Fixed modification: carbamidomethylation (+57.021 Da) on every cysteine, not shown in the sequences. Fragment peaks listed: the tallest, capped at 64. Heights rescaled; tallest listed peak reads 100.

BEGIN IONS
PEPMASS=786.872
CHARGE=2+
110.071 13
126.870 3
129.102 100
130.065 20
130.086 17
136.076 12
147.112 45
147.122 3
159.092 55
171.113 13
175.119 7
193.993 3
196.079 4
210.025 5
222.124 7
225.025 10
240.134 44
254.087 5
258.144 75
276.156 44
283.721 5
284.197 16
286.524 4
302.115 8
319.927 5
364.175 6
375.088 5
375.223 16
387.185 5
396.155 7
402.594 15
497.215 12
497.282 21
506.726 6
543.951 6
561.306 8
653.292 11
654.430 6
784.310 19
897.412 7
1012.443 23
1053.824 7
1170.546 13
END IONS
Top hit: KEEEHMIDWVEK
Reliability: 99%
Modifications: none
Intensity explained: 68%
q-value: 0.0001
Source protein: ATP synthase peripheral stalk subunit b, mitochondrial (Atp5pb, Q9CQQ7)
Location: 210-221
Taxon: Mus musculus
Observed mass: 1571.729 Da
Residues whose order the peaks leave open: K1-E2, E4-H5, M6-I7
Fragment assignments: y1 at 147.112, y2 at 276.156, y3 at 375.223, y4 at 561.306, b2 at 258.144, b3 at 387.185, b5 at 653.292, b7 at 897.412, b8 at 1012.443, b8 2+ at 506.726, y1-H2O at 129.102, y1-NH3 at 130.086, b2-H2O at 240.134, internal-DW at 302.115, internal-HMID at 497.215, imm H at 110.071, imm W at 159.092

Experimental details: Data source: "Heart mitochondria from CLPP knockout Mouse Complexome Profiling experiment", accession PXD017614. Taxon: Mus musculus. Recorded for this sample: material: heart mitochondria; extract: digitonin, BN-PAGE gel slices. Enzymatic digestion was performed using trypsin. MS used: Q Exactive. Multiply charged fragments may be listed at their singly charged m/z, since the data were charge-deconvoluted.